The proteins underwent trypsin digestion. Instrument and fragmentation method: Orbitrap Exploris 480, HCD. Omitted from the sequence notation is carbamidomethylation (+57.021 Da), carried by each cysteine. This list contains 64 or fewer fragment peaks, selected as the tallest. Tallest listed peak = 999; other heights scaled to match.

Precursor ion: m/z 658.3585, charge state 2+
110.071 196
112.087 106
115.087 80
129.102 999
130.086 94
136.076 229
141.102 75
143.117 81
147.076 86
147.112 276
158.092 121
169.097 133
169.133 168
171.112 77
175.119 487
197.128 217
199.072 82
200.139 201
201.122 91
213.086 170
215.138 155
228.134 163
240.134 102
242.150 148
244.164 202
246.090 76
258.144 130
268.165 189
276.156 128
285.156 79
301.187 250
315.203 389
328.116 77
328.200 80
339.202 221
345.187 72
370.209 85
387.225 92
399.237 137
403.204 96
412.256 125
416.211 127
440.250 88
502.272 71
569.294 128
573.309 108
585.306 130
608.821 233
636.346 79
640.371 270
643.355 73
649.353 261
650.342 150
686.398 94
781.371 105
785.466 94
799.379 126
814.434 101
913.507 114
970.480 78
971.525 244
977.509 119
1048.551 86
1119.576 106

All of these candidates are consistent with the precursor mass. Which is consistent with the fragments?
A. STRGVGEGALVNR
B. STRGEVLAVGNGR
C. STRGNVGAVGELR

B, STRGEVLAVGNGR. Matched b and y ions stand at 3 for A, 10 for B and 3 for C.

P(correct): 99%
Peak assignments:
- 175.119: y1
- 403.204: y4
- 502.272: y5
- 573.309: y6
- 686.398: y7
- 785.466: y8
- 971.525: y10
- 345.187: b3
- 814.434: b8
- 913.507: b9
- 158.092: y1-NH3
- 649.353: parent-H2O²⁺
- 112.087: imm. R-NH3